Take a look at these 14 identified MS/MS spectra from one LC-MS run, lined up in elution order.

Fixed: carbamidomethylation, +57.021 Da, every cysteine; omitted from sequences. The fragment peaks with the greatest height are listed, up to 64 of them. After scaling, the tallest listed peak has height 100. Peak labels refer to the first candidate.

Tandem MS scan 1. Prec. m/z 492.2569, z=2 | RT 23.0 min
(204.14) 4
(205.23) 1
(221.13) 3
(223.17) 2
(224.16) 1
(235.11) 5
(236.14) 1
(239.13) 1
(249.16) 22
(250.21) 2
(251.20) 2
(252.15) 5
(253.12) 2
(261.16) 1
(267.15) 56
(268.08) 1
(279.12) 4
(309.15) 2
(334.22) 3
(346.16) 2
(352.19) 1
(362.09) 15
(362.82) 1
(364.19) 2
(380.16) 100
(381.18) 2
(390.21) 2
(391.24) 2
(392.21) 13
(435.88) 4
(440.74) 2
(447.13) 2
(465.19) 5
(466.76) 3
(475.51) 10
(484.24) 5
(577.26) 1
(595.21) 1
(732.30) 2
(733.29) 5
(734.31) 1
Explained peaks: y2 at 204.14, b2-NH3 at 235.11, b2 at 252.15
Suggested sequence: NHGITAWGK, 0.90
Precursor error: +0.8 ppm; Explained intensity: 5%

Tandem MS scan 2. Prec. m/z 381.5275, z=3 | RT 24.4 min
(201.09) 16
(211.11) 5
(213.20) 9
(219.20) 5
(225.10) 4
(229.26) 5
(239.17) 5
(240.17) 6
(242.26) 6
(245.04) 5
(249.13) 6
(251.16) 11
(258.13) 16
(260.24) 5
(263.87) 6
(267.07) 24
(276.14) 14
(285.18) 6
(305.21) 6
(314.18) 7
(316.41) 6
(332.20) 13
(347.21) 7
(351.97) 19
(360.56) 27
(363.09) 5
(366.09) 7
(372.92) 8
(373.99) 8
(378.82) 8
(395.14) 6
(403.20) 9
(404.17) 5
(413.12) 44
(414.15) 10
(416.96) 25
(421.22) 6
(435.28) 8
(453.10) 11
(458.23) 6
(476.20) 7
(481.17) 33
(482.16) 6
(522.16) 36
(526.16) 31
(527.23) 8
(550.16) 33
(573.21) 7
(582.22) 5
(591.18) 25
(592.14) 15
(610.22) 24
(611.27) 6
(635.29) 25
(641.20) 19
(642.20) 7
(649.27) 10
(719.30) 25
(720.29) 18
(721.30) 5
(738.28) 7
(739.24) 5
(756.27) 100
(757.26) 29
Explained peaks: y2-H2O at 258.13, y2 at 276.14, y6++ at 378.82, y3-H2O at 395.14, y3 at 413.12, y3 iso1 at 414.15, y7++ at 435.28, y4 at 526.16, y4 iso1 at 527.23, y5 at 641.20, y5 iso1 at 642.20, y6 at 756.27, y6 iso1 at 757.26
Suggested sequence: SVSIDDIHEK, 0.98
Precursor error: -0.7 ppm; Explained intensity: 34%

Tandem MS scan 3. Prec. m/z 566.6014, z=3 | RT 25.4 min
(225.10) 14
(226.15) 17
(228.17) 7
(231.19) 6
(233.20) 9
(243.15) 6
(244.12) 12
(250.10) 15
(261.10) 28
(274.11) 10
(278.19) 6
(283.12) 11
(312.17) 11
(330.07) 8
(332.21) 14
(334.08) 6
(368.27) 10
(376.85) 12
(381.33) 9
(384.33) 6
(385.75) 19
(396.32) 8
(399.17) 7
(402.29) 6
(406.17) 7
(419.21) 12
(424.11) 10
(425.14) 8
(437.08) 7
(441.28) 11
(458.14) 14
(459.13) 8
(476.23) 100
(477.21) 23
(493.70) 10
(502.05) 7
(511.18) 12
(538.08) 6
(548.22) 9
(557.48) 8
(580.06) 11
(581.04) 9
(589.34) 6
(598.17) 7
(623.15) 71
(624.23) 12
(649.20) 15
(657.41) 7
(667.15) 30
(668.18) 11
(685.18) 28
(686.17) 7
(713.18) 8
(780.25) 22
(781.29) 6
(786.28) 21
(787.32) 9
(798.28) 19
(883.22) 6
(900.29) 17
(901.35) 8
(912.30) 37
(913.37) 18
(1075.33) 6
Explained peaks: y2-H2O at 243.15, y2 at 261.10, y6++ at 312.17, y3 at 332.21, b4-H2O at 406.17, y4 at 419.21, b4 at 424.11, y5-H2O at 458.14, y5 at 476.23, y5 iso1 at 477.21, b5 at 511.18, b10++ at 538.08, b6-H2O at 580.06, b6 at 598.17, y6 at 623.15, y6 iso1 at 624.23, b7-H2O at 667.15, b7 at 685.18, b7 iso1 at 686.17, b8-H2O at 780.25, y7 at 786.28, y7 iso1 at 787.32, b8 at 798.28, y8 at 900.29, y8 iso1 at 901.35, b9 at 912.30, b9 iso1 at 913.37, b10 at 1075.33
Suggested sequence: AQSHSSSINYFGSANK, 0.99
Precursor error: +1.1 ppm; Explained intensity: 63%

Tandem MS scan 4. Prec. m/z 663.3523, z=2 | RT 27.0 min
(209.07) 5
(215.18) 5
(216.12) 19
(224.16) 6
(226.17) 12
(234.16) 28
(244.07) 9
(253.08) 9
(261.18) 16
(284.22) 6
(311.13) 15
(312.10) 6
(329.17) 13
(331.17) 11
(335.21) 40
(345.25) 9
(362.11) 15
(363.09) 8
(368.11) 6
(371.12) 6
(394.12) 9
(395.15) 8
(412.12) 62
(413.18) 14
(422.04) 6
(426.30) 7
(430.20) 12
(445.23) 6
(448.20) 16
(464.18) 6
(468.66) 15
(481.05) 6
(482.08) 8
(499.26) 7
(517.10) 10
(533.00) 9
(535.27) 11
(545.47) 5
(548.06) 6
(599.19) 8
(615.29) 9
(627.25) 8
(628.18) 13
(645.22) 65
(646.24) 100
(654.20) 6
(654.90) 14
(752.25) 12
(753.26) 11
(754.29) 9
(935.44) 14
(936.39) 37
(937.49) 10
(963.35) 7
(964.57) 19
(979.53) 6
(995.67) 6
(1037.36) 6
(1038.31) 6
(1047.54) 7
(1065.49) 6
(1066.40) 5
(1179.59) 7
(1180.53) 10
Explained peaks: y2-H2O at 216.12, y2 at 234.16, b3-H2O at 329.17, y3 at 331.17, y4 at 445.23, y6 at 615.29, y7 at 752.25, y9 at 979.53, b9 at 995.67, b11 at 1179.59
Suggested sequence: AFQNLHGINPSK, 0.99
Precursor error: +1.0 ppm; Explained intensity: 13%

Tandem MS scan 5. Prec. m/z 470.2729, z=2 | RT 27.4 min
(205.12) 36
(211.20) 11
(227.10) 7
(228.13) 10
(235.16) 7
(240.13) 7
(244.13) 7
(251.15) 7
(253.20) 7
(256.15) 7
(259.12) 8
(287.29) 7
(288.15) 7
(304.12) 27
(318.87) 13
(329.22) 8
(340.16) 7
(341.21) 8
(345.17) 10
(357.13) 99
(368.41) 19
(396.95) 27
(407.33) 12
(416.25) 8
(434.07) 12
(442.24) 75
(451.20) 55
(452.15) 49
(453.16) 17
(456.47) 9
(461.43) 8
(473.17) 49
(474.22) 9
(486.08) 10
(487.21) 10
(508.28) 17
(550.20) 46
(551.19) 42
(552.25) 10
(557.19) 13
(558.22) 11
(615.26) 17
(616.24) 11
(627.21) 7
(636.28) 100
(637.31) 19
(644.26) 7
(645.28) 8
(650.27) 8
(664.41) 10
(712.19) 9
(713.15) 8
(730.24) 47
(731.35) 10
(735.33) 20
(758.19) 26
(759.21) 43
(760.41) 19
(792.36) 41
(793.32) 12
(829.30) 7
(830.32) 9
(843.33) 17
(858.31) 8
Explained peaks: b2 at 205.12, b3 at 304.12, y5++ at 318.87, y6++ at 368.41, y3 at 416.25, precursor-H2O++ at 461.43, y4 at 473.17, y4 iso1 at 474.22, y5 at 636.28, y6 at 735.33, y7 at 792.36
Suggested sequence: FGVYGIRK, 0.99
Precursor error: -2.7 ppm; Explained intensity: 26%

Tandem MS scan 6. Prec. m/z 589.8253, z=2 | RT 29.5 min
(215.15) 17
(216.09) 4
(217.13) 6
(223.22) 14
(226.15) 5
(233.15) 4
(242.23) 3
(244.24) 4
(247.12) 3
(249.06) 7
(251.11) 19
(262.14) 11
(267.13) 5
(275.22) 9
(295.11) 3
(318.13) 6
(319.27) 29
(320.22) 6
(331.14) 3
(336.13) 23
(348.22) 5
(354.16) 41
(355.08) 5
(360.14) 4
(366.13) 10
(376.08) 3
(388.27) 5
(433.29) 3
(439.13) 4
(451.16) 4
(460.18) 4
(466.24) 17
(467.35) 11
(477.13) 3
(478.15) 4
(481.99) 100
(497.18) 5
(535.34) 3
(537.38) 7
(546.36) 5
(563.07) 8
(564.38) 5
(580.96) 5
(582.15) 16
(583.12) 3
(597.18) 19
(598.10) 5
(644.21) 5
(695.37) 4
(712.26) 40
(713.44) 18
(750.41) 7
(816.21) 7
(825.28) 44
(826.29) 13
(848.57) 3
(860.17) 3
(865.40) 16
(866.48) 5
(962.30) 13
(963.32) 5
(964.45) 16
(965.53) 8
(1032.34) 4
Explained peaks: b2 at 215.15, y2 at 275.22, y3 at 388.27, y4 at 535.34, b6 at 644.21, y6 at 750.41, y7 at 865.40, y7 iso1 at 866.48, y8 at 964.45, y8 iso1 at 965.53
Suggested sequence: DVVDNTFIKK, 0.90
Precursor error: +1.5 ppm; Explained intensity: 13%

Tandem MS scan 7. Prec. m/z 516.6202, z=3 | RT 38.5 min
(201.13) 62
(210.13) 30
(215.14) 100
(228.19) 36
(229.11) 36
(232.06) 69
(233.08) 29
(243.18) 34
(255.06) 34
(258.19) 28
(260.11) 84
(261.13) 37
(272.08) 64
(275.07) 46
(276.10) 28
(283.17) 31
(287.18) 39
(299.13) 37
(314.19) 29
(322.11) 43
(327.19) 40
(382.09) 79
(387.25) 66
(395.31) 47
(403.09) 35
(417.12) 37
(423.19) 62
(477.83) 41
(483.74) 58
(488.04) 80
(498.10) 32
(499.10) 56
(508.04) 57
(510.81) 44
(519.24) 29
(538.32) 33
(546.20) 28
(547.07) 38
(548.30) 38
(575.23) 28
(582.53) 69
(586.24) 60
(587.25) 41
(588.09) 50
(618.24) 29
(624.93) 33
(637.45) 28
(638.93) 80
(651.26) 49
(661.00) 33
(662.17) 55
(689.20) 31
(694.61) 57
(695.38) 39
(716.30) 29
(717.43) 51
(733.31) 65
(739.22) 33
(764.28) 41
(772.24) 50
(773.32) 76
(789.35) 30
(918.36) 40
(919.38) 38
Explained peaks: y2-H2O at 258.19, b3 at 272.08, y3 at 423.19, precursor-H2O+++ at 510.81, y9++ at 547.07, y10++ at 582.53, y11++ at 638.93, y13++ at 739.22, y6 at 764.28
Suggested sequence: AAEIANTLVNKFEK, 0.90
Precursor error: +2.1 ppm; Explained intensity: 16%

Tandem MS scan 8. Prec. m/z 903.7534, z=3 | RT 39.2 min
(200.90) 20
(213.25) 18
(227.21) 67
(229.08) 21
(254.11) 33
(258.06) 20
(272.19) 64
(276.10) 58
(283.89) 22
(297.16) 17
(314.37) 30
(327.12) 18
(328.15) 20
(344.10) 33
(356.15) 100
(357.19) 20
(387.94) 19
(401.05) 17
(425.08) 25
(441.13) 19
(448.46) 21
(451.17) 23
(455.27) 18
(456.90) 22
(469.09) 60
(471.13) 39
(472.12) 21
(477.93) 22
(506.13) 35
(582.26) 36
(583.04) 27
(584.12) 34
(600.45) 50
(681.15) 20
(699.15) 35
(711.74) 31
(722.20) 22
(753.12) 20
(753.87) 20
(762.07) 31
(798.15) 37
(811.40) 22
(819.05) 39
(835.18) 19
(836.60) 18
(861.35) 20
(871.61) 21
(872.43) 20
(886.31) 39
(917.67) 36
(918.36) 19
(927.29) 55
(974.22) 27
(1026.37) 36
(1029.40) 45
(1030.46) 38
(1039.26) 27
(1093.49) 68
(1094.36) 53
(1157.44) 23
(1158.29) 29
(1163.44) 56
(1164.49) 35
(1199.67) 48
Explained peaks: b2 at 229.08, y4++ at 283.89, b3 at 344.10, b4 at 441.13, y3 at 451.17, b6 at 699.15, y9 at 1157.44
Suggested sequence: LDDPEEIIVNTQGKPM[+15.9949]SPYDEM[+15.9949]R, 0.90
Precursor error: +2.7 ppm; Explained intensity: 9%

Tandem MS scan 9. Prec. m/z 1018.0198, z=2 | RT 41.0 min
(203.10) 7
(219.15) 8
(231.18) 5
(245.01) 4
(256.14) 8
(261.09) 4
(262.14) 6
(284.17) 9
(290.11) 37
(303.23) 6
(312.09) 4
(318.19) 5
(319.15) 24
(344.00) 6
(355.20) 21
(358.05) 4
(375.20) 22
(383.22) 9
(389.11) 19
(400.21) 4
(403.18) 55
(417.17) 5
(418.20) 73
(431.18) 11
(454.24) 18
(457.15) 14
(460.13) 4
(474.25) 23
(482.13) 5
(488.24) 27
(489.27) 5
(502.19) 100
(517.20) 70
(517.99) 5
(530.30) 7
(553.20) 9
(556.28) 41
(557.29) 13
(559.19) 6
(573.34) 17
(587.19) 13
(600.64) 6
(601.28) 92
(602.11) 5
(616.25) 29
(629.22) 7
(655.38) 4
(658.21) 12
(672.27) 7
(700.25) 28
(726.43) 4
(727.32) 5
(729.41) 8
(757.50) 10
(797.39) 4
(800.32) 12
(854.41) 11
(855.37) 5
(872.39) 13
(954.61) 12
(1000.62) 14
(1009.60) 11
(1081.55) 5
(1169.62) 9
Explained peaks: a2 at 203.10, b2 at 231.18, y2 at 303.23, b4-H2O at 457.15, y5 at 556.28, y5 iso1 at 557.29, y7 at 726.43, y8 at 797.39, y9 at 854.41, y9 iso1 at 855.37, b9 at 954.61, y12 at 1081.55
Suggested sequence: VMEDGFSTSGGLGAGLPGVKR, 0.90
Precursor error: +2.3 ppm; Explained intensity: 12%

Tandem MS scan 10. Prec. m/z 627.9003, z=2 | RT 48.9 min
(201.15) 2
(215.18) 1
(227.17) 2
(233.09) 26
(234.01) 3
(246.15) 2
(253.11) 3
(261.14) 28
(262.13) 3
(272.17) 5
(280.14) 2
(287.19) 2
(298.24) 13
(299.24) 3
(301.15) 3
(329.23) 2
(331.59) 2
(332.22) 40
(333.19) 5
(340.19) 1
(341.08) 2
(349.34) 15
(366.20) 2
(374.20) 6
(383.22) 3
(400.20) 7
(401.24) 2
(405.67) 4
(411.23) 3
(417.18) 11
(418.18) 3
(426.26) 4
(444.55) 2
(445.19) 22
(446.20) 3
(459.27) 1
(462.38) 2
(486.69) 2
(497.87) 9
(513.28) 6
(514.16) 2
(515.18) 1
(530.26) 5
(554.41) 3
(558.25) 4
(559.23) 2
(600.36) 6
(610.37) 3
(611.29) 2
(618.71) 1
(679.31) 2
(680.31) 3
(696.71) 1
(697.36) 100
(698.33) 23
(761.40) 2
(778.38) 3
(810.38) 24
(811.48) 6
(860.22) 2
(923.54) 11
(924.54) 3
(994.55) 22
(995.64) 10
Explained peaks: a2 at 233.09, b2 at 261.14, y2 at 272.17, b3 at 332.22, y6++ at 349.34, y3-NH3 at 383.22, y3 at 400.20, y3 iso1 at 401.24, y7++ at 405.67, a4 at 417.18, b4 at 445.19, b4 iso1 at 446.20, y8++ at 462.38, y9++ at 497.87, y4 at 513.28, y4 iso1 at 514.16, a5 at 530.26, y10++ at 554.41, b5 at 558.25, b5 iso1 at 559.23, y5 at 600.36, y6-H2O at 679.31, y6-NH3 at 680.31, y6 at 697.36, y6 iso1 at 698.33, y7 at 810.38, y7 iso1 at 811.48, y8 at 923.54, y8 iso1 at 924.54, y9 at 994.55, y9 iso1 at 995.64
Suggested sequence: FLALLPSLKPR, 0.99
Precursor error: +0.1 ppm; Explained intensity: 82%

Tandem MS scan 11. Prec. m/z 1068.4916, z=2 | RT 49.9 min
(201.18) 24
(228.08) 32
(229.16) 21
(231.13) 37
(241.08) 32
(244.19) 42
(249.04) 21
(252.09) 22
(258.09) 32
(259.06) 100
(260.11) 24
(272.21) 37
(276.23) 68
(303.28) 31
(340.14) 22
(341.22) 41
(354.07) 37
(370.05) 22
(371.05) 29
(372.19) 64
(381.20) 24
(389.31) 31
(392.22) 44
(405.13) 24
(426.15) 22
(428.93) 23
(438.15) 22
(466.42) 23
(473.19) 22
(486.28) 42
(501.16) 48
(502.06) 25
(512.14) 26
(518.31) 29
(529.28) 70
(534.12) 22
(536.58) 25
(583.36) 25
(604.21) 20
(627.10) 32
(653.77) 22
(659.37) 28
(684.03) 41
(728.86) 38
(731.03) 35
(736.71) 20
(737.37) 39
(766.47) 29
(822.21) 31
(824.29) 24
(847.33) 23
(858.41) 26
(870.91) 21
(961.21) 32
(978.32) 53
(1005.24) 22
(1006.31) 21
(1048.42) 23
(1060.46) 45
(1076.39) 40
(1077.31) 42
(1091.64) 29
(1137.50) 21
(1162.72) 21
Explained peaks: a2 at 231.13, b2-H2O at 241.08, b2 at 259.06, b3-H2O at 354.07, b3 at 372.19, y3 at 392.22, b4-H2O at 501.16, y4-NH3 at 512.14, y4 at 529.28, a7 at 847.33, b7-NH3 or y7 at 858.41, b9 at 1060.46, y9 at 1076.39
Suggested sequence: EELFQEVGQAFEAEHNMK, 0.90
Precursor error: +2.7 ppm; Explained intensity: 29%

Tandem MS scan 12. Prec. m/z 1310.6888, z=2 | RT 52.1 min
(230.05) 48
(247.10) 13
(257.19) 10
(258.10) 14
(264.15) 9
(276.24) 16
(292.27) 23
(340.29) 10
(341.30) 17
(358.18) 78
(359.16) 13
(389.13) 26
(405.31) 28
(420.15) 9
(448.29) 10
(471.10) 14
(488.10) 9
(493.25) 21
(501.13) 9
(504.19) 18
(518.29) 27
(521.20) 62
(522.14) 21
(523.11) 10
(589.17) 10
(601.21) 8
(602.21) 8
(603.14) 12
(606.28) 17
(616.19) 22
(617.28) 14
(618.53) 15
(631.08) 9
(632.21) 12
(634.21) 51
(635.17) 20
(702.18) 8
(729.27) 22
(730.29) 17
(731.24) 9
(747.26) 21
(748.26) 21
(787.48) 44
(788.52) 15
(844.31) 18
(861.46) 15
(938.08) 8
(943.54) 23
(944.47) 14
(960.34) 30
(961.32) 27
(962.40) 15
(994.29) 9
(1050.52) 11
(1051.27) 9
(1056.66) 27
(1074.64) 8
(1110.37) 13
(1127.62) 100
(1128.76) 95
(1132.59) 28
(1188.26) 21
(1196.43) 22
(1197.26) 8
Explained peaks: b2 at 230.05, y2-H2O at 258.10, y2 at 276.24, b3 at 358.18, b3 iso1 at 359.16, y3 at 389.13, a4 at 493.25, y4-NH3 at 501.13, b4-NH3 at 504.19, y4 at 518.29, b4 at 521.20, b4 iso1 at 522.14, a5 at 606.28, b5-H2O at 616.19, b5 at 634.21, b5 iso1 at 635.17, b6-H2O at 729.27, b6 at 747.26, y6 at 787.48, y6 iso1 at 788.52, b7-NH3 at 844.31, b7 at 861.46, b8-NH3 at 943.54, b8-NH3 iso1 at 944.47, b8 at 960.34, y17++ at 1050.52, b9-NH3 at 1056.66, y9 at 1127.62
Suggested sequence: TQQYLLNVLEQYPQDRIEIEK, 0.99
Precursor error: +3.3 ppm; Explained intensity: 59%

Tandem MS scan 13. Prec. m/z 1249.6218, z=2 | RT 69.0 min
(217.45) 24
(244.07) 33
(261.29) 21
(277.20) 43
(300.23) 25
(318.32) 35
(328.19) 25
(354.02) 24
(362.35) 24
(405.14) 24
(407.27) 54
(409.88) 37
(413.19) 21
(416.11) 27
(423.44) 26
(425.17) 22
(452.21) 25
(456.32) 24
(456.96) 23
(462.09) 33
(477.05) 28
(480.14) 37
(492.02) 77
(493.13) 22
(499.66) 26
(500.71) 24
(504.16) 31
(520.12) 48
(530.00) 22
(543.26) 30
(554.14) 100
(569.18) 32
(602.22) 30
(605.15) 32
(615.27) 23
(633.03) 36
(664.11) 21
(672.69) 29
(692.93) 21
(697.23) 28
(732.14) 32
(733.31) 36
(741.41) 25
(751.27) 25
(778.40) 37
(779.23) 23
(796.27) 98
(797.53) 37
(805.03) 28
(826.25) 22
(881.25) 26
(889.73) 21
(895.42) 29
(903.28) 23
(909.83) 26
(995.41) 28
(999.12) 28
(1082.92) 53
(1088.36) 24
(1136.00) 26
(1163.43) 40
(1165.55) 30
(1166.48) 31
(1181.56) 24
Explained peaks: y3-H2O at 405.14, b4 at 407.27, b5 at 520.12, y4 at 554.14, b6-H2O at 615.27, b6 at 633.03, y12++ at 697.23, b7-H2O at 778.40, b7-H2O iso1 at 779.23, b7 at 796.27, a8 at 881.25
Suggested sequence: SDM[+15.9949]GILYLVPTPIGNLEDMTFR, 0.90
Precursor error: +2.3 ppm; Explained intensity: 24%

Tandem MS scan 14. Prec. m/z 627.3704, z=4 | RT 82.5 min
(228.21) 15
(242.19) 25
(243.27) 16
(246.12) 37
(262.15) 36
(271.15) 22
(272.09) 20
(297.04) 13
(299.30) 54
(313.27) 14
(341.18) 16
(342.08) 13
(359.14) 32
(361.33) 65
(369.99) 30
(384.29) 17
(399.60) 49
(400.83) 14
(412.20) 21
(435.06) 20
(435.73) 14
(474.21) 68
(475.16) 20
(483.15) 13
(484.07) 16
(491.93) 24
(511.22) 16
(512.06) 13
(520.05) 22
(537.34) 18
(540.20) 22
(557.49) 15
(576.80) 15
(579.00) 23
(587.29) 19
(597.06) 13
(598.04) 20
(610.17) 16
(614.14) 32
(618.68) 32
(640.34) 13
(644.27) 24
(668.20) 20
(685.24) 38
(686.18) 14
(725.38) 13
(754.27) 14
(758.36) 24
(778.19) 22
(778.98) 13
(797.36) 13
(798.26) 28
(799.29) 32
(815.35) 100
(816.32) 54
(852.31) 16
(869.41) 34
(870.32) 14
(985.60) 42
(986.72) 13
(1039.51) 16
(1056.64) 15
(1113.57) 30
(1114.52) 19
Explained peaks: b2 at 246.12, y2 at 262.15, b3-H2O at 341.18, b3 at 359.14, y3 at 361.33, y4 at 474.21, y4 iso1 at 475.16, y12++ at 557.49, y5 at 587.29, b6 or y13++ at 614.14, y6 at 644.27, b7-NH3 at 668.20, b7 at 685.24, b7 iso1 at 686.18, y7 at 758.36, y8-H2O at 797.36, y8 at 815.35, y8 iso1 at 816.32, b9-NH3 at 852.31, b9 at 869.41, b9 iso1 at 870.32, y10 at 985.60, y10 iso1 at 986.72, b11 at 1039.51, y11 at 1056.64, y12 at 1113.57, y12 iso1 at 1114.52
Suggested sequence: MNLIAAAIAIGLGALGAGIGNGLIVSR, 0.99
Precursor error: +2.4 ppm; Explained intensity: 52%

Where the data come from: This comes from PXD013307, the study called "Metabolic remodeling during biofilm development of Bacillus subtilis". The sample analysed here came from Bacillus subtilis subsp. subtilis NCIB 3610 = ATCC 6051 = DSM 10. Sample details: strain: NCIB 3610; material: pellicle biofilm cells; time: 28 h. The digesting enzyme was trypsin. Fragmentation | HCD. Fragment tolerance: 0.5 m/z.